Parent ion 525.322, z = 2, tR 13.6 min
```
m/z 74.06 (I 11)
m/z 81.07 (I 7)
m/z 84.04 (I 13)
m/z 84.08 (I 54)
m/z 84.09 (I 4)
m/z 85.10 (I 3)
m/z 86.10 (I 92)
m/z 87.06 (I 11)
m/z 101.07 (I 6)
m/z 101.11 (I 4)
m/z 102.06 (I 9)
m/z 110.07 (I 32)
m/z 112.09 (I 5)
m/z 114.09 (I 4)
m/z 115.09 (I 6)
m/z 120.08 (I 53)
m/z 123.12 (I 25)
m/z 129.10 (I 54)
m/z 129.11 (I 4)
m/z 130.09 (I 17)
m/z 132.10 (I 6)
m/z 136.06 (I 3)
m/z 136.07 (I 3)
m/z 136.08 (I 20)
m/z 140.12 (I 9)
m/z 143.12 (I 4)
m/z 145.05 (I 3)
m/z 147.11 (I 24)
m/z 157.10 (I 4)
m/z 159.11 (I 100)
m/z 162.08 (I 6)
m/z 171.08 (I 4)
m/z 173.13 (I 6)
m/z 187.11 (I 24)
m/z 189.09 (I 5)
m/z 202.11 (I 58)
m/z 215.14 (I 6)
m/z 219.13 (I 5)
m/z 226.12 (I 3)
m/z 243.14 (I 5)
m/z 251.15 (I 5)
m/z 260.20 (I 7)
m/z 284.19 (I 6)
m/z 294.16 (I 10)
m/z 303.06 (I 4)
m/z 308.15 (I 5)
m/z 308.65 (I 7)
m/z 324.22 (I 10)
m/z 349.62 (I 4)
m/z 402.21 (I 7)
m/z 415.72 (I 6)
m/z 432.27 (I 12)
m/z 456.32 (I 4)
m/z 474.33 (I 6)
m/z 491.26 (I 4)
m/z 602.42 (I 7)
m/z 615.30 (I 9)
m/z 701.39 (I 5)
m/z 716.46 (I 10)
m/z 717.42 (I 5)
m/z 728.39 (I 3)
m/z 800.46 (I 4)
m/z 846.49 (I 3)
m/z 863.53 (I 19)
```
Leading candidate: SVFNKTLLK
Certainty: 99%
Chemical formula: C49H84N12O13
Calculated monoisotopic mass: 1048.6281 Da
From protein: Phospholipase B-like 1 (PLBD1, Q6P4A8)
Protein positions: 305-313
Precursor neutral mass: 1048.629 Da
Identified fragments:
74.06 immonium T
84.08 immonium K-NH3
86.10 immonium L/I
87.06 immonium N
101.11 immonium K
120.08 immonium F
129.10 y1-H2O
130.09 y1-NH3
147.11 y1
159.11 a2
187.11 b2
215.14 int TL
243.14 int NK
260.20 y2
432.27 y7++
456.32 y4-H2O
474.33 y4
491.26 int FNKT
602.42 y5
716.46 y6
863.53 y7

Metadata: The sample analysed here came from Homo sapiens. Sample conditions: material: kidney tumour tissue; clinical group: renal cell carcinoma; extract: HLA class I immunopeptides (W6/32 immunoprecipitation); fraction: 3. The experiment did not involve protease digestion of the sample. The mass spectrometer was Q Exactive HF.